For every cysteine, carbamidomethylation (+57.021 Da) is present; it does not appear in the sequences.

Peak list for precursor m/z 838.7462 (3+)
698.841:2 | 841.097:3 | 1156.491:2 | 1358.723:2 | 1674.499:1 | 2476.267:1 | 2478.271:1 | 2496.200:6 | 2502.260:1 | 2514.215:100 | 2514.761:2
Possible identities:
1) NGFIQSLKDDPSQSTNVLGEAKK and a potassium ion in place of a proton (+37.956 Da), position not fixed by the fragments	0.40
2) something else	0.60
Marked peaks:
y13	1358.723
b10	1156.491
p	2514.215

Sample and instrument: The material is from Homo sapiens. Conditions of this sample: strain: Caco-2; material: cells. The proteins were cleaved with trypsin. The spectra were recorded on Q Exactive. The peak lists were processed by MaxQuant, which moves fragments of known charge to their 1+ m/z.